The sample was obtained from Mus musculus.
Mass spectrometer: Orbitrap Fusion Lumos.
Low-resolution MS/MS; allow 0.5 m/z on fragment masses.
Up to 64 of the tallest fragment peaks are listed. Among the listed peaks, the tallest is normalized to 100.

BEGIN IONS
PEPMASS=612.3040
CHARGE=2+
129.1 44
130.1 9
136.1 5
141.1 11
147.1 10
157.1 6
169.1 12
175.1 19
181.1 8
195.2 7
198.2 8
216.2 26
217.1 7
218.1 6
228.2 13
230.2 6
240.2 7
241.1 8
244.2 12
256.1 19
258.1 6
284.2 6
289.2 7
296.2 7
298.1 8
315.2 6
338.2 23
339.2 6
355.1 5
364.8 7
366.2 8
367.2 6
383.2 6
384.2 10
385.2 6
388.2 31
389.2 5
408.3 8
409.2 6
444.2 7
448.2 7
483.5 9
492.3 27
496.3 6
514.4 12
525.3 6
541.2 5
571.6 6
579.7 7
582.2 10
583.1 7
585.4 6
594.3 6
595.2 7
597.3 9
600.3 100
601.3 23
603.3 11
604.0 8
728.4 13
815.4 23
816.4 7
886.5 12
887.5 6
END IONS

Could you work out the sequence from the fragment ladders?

The neutral mass is 1222.593 Da for the 2+ precursor at m/z 612.3040.

We read the y series from the C-terminus, starting from water plus a proton (19.018):
y1 175.1: +156.1 = R
y2 289.2: +114.1 = N
y3 388.2: +99.0 = V
y5 600.3: +212.1 = possibly D + P, or L/I + V
y6 728.4: +128.1 = K/Q
y7 815.4: +87.0 = S
y8 886.5: +71.1 = A
The gap from the last y ion to the whole peptide (MH+) is 337.1, which corresponds to a stretch of undetermined residues

b ions: N-terminus first, starting mass one proton (1.007):
b2 241.1: +240.1 = possibly C + H
b3 338.2: +97.1 = P
b4 409.2: +71.0 = A
b5 496.3: +87.1 = S

What the steps support is [240.1]PAS(K/Q)[212.1]VNR; they leave the rest open.

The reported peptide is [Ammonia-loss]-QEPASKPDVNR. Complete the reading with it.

240.1: [Ammonia-loss]-QE, 240.075 by calculation
212.1: PD, 212.080 by calculation
Its calculated mass is 1222.594 Da, and the precursor gives 1222.593.

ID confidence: 99%
Annotated peaks: {"y1-H2O": 157.1, "y1": 175.1, "b2": 241.1, "y2": 289.2, "b3": 338.2, "y6++": 364.8, "y3": 388.2, "y3 M+1": 389.2, "y7++": 408.3, "b4": 409.2, "y9-H2O++": 483.5, "y9++": 492.3, "b5": 496.3, "y5": 600.3, "y5 M+1": 601.3, "prec-H2O++": 603.3, "y6": 728.4, "y7": 815.4, "y7 M+1": 816.4, "y8": 886.5, "y8 M+1": 887.5}